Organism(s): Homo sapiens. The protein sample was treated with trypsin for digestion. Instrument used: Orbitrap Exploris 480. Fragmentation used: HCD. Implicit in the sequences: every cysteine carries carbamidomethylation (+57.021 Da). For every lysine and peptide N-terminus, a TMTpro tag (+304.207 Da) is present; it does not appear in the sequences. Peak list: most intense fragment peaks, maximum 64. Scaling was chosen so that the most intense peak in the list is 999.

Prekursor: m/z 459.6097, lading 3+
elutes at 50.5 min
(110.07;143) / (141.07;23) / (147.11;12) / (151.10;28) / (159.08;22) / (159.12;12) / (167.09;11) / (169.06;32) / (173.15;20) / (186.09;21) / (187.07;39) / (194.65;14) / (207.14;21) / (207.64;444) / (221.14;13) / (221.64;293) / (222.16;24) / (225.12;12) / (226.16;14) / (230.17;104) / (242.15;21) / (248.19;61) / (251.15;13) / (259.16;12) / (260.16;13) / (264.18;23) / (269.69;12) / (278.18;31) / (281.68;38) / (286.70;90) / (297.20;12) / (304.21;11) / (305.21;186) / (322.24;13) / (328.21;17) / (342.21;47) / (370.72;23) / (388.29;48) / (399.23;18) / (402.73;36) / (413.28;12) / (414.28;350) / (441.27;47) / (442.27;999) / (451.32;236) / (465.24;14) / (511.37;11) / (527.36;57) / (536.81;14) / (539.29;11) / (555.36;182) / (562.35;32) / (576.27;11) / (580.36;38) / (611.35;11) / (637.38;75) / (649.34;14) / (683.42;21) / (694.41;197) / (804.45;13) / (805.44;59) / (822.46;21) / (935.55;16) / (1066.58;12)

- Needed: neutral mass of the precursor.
  1375.807 Da, found by subtracting 1.00728 from the m/z and multiplying the difference by 3.

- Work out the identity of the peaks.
  y1+	451.32
y1++	226.16
y2+	580.36
y3+	637.38
y4+	694.41
y5+	822.46
y6+	935.55
b1+	442.27
b1++	221.64
b2+	555.36
b2++	278.18
b3+	683.42
b3++	342.21
b4++	370.72
b5++	399.23
y2-H2O+	562.35
y2-H2O++	281.68
y5-H2O+	804.45
y5-NH3+	805.44
y5-H2O++	402.73
a1+	414.28
a2+	527.36
int GE-CO	159.08
int GE-H2O	169.06
int QG	186.09
int GE	187.07
int LQ	242.15
imm(H)	110.07
cleaved tag	305.21

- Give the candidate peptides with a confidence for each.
  HLQGGEK (99%)